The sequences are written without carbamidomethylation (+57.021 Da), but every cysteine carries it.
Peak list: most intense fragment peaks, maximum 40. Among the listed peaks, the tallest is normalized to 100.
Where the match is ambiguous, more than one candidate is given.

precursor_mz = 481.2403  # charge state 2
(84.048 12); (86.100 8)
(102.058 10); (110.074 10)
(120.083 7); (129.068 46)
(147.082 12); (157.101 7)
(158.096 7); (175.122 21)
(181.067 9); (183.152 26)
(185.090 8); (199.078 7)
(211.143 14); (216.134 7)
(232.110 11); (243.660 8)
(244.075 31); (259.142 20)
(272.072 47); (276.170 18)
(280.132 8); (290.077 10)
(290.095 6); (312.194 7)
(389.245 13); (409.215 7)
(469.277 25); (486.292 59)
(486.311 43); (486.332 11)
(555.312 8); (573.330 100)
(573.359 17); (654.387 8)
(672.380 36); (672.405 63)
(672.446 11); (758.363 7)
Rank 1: ECVSPLTR (prob. 50%); ECVSPITR (prob. 50%)
Mass alone cannot separate the I and L versions.
Measured neutral mass: 960.466 Da
Peak identities for the leading candidate: y1 = 175.122; internal SP = 185.090; internal PL = 211.143; y2-17 = 259.142; b2-18 = 272.072; y2 = 276.170; b2 = 290.077; internal PLT = 312.194; y3 = 389.245; y4-17 = 469.277; y4 = 486.311; y5 = 573.330; y6-18 = 654.387; y6 = 672.405

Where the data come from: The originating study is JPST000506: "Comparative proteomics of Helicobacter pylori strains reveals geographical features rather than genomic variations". Recorded for this sample: organism: Helicobacter pylori. The proteins had been digested by trypsin.